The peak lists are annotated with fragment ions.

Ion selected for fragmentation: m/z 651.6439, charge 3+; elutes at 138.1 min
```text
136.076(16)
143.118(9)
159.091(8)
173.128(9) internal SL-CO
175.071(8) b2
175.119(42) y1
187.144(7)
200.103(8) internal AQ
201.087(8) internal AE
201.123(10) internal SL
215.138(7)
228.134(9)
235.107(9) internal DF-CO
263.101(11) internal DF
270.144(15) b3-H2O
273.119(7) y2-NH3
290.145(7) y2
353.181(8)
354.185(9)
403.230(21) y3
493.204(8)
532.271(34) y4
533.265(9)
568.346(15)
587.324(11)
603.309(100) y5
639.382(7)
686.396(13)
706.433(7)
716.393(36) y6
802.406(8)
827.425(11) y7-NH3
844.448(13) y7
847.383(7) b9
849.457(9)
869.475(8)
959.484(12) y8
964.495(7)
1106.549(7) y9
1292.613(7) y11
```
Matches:
  SSLSSAQADFN(deam)QLAELDR (confidence 98%)
PTMs: deamidation on N11; Elemental formula: C81H129N23O33; Calculated mass: 1951.9123 Da; Mass error: -1.2 ppm; Explained intensity: 69%; Bond coverage: 11 of 17; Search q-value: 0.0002; Protein: Spectrin alpha chain, non-erythrocytic 1 (Sptan1, P16546); Residues: 2138-2155; Taxon: Mus musculus; Neutral mass: 1951.910 Da; Order taken from the database: L3-Q7, A8-D9

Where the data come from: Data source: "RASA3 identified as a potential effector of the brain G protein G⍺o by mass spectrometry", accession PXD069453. The sample was sourced from Mus musculus. Digestion of the proteins employed trypsin. The peptide ions were fragmented by HCD; the mass spectrometer was Q Exactive Plus.